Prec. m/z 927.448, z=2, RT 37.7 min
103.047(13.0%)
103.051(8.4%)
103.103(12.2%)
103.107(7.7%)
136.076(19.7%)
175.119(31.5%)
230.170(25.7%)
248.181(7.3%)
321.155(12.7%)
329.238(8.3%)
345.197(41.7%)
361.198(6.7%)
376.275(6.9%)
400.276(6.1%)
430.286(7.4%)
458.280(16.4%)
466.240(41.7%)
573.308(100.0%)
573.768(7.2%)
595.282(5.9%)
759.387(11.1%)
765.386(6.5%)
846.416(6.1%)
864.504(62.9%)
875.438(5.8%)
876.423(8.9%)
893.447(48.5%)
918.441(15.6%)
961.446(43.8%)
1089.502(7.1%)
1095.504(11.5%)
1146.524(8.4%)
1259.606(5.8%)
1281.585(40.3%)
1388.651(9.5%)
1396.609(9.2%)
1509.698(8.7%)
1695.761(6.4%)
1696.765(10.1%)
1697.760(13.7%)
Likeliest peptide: (tmt)-DLDWSDQGIEGAYR
Reliability: high
Modified residues: a TMT 6/10/11-plex tag on the N-terminus
Formula: C78[13C]4H121N20[15N]O28
Theoretical neutral mass: 1852.8794 Da
Share of listed intensity explained: 76%
Cleavages seen: 11 of 13
What each peak is: 573.31 is b3, 893.45 is y8, 961.45 is b6, 466.24 is y4, 345.20 is b1, 1281.59 is y11, 175.12 is y1, 230.17 is intact tag, 136.08 is Y immonium, 458.28 is b2, 918.44 is prec-H2O^2+, 321.16 is y2-NH3, 1095.50 is y10, 759.39 is b4, 1388.65 is b10, 1396.61 is y12, 876.42 is y8-NH3, 1509.70 is y13, 1146.52 is b8, 430.29 is a2, 1089.50 is b7, 765.39 is y7, 846.42 is b5, 595.28 is y5, 875.44 is y8-H2O, 1259.61 is b9

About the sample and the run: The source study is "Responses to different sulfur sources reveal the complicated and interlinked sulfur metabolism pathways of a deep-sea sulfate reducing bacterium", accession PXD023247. Material from Oceanidesulfovibrio marinus was analysed. Proteolytic enzyme: trypsin. Fragment spectra were generated by HCD and measured on Q Exactive Plus.